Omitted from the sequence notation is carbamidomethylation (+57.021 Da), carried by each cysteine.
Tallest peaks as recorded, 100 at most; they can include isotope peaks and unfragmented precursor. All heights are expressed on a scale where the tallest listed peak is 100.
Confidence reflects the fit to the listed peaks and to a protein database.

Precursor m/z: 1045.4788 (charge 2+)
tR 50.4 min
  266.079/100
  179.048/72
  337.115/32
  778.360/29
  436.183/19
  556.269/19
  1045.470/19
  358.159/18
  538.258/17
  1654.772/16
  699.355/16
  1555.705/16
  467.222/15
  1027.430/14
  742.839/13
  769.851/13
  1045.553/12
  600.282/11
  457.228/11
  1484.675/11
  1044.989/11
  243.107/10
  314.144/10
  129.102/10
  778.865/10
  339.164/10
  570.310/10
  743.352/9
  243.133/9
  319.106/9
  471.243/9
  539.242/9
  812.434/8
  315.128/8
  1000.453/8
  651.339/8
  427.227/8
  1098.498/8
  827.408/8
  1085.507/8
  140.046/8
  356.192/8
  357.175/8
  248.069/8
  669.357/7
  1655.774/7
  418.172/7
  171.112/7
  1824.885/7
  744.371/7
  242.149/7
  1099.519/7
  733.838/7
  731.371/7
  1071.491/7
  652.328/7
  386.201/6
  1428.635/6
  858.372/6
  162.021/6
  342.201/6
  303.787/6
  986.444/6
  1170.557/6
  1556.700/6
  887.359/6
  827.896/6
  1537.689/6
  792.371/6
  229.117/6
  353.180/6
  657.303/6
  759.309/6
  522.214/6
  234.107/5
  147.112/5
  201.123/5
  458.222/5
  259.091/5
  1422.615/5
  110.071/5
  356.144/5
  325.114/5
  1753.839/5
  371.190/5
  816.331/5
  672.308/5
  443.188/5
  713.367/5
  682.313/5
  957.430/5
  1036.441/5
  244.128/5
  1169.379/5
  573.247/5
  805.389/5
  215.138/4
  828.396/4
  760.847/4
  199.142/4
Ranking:
* ELNQALQDADKEEAVVASC (confidence 90%)
Molecular formula: C85H140N24O35S
Calculated monoisotopic mass: 2088.9634 Da
Matched intensity: 60%
Bonds covered: 11 of 18
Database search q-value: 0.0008
Source protein: Death-associated protein kinase 3-like (LOC116288077, A0A6P8H5A6)
Protein positions: 297-315
Observed mass: 2088.943 Da
Order not shown by the fragments: E1-L2, Q4-A5, Q7-D10, K11-E13
What each peak is:
171.112	int AV
179.048	y_1
199.142	int VV
215.138	a_2
242.149	int LQ
243.107	int NQ
243.133	b_2
244.128	int DK
248.069	y_2-H2O
259.091	int EE
266.079	y_2
314.144	int NQA
315.128	int QDA
319.106	y_3-H2O
337.115	y_3
339.164	b_3-H2O
356.192	int LNQ
357.175	b_3
418.172	y_4-H2O
427.227	int LNQA
436.183	y_4
458.222	int KEEA
467.222	b_4-H2O
538.258	b_5-H2O
539.242	b_5-NH3
556.269	b_5
651.339	b_6-H2O
652.328	b_6-NH3
669.357	b_6
733.838	b_13-H2O^2+
742.839	b_13^2+
769.851	b_14-NH3^2+
778.360	b_14^2+
778.865	b_14^2+ isotope
827.896	b_15^2+
828.396	b_15^2+ isotope
1098.498	b_10
1484.675	b_13
1537.689	b_14-H2O
1555.705	b_14
1556.700	b_14 isotope
1654.772	b_15
1655.774	b_15 isotope
1753.839	b_16
1824.885	b_17

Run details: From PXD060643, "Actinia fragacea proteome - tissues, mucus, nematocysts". Sample species: Actinia fragacea. The sample: extract: SDT buffer protein extract, trypsin digest. Protein digestion was performed with trypsin. Tandem mass spectra were obtained on Q Exactive HF by means of HCD fragmentation.